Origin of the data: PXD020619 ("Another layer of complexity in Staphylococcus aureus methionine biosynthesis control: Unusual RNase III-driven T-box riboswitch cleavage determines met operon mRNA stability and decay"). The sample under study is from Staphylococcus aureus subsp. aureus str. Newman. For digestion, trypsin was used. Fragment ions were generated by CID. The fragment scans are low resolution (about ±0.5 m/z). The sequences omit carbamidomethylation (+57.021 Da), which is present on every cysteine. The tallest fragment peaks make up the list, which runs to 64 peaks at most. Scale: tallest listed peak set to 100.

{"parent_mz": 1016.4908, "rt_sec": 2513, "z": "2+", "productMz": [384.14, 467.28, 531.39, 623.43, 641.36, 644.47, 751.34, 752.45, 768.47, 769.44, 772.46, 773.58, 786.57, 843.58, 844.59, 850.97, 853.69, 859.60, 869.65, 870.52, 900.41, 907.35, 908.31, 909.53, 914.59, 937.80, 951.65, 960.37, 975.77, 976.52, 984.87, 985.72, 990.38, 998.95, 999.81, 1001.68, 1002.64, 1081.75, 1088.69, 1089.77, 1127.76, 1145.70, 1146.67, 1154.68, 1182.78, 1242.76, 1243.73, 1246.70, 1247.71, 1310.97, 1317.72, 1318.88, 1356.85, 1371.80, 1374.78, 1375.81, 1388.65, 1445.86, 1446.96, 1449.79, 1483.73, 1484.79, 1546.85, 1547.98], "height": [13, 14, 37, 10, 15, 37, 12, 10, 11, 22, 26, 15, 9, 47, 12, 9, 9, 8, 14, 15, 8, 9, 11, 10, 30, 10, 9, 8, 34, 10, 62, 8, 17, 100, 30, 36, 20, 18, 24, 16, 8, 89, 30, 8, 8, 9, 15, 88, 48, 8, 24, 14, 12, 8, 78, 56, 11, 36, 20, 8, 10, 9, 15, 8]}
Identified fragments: y4 = 531.39, y5 = 644.47, y6 = 772.46, y7 = 843.58, y8 = 914.59, y9 = 1001.68, y10 = 1088.69, y11 = 1145.70, y12 = 1246.70, y13 = 1317.72, y14 = 1374.78, y15 = 1445.86, y16 = 1546.85, y20²⁺ = 960.37, b9 = 786.57, b16 = 1388.65, y11-H2O = 1127.76, b7-NH3 = 641.36, b9-H2O = 768.47, b9-NH3 = 769.44, b10-NH3 = 870.52, b15-H2O = 1242.76, b15-NH3 = 1243.73, b16-NH3 = 1371.80, y6 13C = 773.58, y7 13C = 844.59, y9 13C = 1002.64, y10 13C = 1089.77, y11 13C = 1146.67, y12 13C = 1247.71, y13 13C = 1318.88, y14 13C = 1375.81, y15 13C = 1446.96, y16 13C = 1547.98
First choice: LSNGNTAGATGSSAAQIM[Oxidation]AQR[Label:13C(6)15N(4)]
Estimated confidence: 0.99
PTMs: oxidation on M18 and a heavy SILAC label on R21 | Chemical formula: C73[13C]6H136N24[15N]4O32S | Monoisotopic mass: 2030.9679 Da | Precursor mass error: -0.4 ppm | Bond coverage: 14 of 20 | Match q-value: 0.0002 | Source protein: Probable transglycosylase IsaA (isaA, A6QK59) | Location: 148-168